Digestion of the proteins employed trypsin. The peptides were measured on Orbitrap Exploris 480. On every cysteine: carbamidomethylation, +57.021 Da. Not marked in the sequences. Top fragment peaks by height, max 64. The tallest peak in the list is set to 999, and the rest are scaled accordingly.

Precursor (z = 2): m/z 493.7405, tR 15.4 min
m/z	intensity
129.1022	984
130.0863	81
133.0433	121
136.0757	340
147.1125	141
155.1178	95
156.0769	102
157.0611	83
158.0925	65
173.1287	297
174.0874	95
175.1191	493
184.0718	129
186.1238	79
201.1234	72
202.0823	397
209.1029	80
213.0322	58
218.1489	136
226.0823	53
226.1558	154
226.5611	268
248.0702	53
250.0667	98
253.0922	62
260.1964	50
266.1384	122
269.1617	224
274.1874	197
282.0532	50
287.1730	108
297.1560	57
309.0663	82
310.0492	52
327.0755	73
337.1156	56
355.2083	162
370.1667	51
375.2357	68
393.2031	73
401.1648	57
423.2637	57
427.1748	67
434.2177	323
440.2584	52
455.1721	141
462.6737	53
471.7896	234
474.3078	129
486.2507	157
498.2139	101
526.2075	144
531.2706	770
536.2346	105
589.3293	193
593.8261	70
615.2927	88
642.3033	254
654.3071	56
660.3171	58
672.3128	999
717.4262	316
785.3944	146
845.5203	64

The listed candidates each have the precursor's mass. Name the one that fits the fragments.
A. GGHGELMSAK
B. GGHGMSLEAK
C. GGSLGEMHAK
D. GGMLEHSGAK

Candidate C. Matched b and y ions: 2 for A, 2 for B, 9 for C and 2 for D.

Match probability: 99%
Peak assignments: 129.1022 y1-H2O+ | 130.0863 y1-NH3+ | 147.1125 y1+ | 174.0874 a3+ | 184.0718 b3-H2O+ | 201.1234 y2-NH3+ | 202.0823 b3+ | 218.1489 y2+ | 297.1560 b4-H2O+ | 355.2083 y3+ | 393.2031 y7++ | 455.1721 internal GEMH | 486.2507 y4+ | 615.2927 y5+ | 654.3071 y6-H2O+ | 672.3128 y6+ | 785.3944 y7+